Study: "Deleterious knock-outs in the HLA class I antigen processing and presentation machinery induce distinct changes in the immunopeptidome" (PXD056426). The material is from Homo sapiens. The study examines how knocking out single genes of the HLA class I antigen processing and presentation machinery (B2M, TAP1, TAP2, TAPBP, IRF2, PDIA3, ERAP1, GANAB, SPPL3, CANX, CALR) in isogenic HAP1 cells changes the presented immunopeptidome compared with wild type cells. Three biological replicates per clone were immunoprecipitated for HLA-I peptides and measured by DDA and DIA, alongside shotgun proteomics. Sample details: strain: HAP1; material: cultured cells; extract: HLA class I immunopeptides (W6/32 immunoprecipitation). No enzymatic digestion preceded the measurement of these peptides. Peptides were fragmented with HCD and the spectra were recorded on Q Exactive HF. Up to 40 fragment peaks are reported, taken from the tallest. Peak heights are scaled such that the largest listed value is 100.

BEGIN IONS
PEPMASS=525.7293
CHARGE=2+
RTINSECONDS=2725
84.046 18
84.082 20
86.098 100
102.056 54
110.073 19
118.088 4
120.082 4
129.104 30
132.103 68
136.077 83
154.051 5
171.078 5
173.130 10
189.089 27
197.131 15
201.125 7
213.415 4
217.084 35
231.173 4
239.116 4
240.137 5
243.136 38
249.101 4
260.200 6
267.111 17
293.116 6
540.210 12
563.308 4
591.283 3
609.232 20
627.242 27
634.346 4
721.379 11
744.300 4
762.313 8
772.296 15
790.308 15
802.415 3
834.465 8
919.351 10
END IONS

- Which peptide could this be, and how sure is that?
  HEGTDSYEL [high, 99%]

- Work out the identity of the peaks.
  132.103 y1; 267.111 b2; 540.210 b5; 627.242 b6; 790.308 b7; 919.351 b8; 243.136 y2-H2O; 249.101 b2-H2O; 609.232 b6-H2O; 772.296 b7-H2O; 239.116 a2; 762.313 a7; 189.089 int TD-CO; 217.084 int TD; 293.116 int YE; 84.046 imm(E-H2O); 86.098 imm(L/I); 102.056 imm(E); 110.073 imm(H); 136.077 imm(Y)

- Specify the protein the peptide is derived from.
  V-type proton ATPase subunit D (ATP6V1D, Q9Y5K8), residues 113 to 121.

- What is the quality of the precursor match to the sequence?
  The calculated value is m/z 525.7224, and the resulting error is +13.2 ppm.

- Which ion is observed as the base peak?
  It is imm(L/I) at m/z 86.098: the immonium ion of leucine or isoleucine.

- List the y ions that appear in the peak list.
  y1.